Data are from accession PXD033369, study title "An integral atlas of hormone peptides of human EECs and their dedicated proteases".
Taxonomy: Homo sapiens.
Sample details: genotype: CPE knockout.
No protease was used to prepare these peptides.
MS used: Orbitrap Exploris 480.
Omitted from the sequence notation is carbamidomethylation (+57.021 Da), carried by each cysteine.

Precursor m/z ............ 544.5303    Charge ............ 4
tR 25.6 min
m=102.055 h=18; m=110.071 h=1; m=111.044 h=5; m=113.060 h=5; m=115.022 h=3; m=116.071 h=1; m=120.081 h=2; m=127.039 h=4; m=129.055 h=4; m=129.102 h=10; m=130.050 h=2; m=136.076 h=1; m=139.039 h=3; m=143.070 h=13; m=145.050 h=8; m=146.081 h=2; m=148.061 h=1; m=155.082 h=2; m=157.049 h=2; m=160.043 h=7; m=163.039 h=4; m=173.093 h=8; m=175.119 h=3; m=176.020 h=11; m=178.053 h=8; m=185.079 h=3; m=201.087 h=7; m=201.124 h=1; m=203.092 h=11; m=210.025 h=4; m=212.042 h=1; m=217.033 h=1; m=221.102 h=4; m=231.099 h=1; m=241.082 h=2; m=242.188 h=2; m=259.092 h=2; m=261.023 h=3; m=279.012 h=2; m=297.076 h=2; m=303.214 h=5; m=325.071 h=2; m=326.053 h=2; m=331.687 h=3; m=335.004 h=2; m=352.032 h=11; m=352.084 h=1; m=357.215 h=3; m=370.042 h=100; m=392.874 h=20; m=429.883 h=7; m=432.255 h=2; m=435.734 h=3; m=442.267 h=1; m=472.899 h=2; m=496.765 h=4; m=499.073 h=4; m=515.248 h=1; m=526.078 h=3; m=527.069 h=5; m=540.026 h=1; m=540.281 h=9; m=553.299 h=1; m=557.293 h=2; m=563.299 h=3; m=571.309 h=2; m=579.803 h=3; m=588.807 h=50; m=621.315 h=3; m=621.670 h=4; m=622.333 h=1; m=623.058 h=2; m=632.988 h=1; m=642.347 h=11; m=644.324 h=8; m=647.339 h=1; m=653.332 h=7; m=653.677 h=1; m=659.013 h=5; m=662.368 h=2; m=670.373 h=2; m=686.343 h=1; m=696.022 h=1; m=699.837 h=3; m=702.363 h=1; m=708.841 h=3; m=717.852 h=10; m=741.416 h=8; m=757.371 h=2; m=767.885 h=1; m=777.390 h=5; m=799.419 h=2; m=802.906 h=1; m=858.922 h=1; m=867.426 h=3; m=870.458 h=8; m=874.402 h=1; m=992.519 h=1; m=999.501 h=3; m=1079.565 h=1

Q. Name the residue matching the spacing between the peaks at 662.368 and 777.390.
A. The gap is 115.022, which matches aspartate (D), residue mass 115.027.

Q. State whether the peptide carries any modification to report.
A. None to report.

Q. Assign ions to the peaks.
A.
imm E: 102.055
a2: 173.093
y1: 175.119
b2: 201.087
y2: 303.214
y5^2: 331.687
y10^3: 392.874
y3: 432.255
b8^2: 435.734
b4: 442.267
y8^2: 496.765
internal PSSKD: 515.248
precursor-H2O^4: 540.026
y9^2: 540.281
b5-H2O: 553.299
y4: 563.299
b5: 571.309
y10-H2O^2: 579.803
y10^2: 588.807
y16^3: 621.315
b6: 642.347
y11-H2O^2: 644.324
y11^2: 653.332
y17^3: 659.013
y5: 662.368
y12-H2O^2: 708.841
y12^2: 717.852
b7: 741.416
b14^2: 757.371
y6: 777.390
y14^2: 802.906
y15^2: 867.426
b8: 870.458
y8: 992.519
b9: 999.501
y9: 1079.565

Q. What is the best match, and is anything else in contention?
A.
1) AELKEAVEEPSSKDVMEKR, 0.99

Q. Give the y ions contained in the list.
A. y1, y2, y3, y4, y5, y6, y8, y9, y10, y11, y12, y14, y15, y16 and y17.

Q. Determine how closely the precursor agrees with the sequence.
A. Error in ppm: +1.5 (calculated m/z 544.5295).